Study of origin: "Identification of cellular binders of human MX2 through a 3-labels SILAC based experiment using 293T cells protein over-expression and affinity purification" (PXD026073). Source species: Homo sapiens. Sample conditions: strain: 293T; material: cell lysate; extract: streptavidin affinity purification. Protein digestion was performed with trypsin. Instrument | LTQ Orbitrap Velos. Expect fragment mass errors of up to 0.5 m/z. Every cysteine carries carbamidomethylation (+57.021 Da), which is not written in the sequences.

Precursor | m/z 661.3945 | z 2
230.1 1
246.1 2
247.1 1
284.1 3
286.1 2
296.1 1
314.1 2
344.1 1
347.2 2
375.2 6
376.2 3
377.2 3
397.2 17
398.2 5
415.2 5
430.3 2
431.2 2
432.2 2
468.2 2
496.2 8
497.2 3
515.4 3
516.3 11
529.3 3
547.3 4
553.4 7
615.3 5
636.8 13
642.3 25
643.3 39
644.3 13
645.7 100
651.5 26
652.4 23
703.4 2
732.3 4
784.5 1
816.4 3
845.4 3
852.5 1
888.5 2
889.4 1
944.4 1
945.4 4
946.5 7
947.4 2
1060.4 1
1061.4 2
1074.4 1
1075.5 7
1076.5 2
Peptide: NK[Label:2H(4)]ETLIIEPEK[Label:2H(4)] (80%)
Assigned peaks:
y8 946.5
y9 1075.5
y6 732.3
b8 945.4
y7 845.4
b7 816.4
y9-H2O^2+ 529.3
y9 M+1 1076.5
y8 M+1 947.4
b6 703.4
b2-NH3 230.1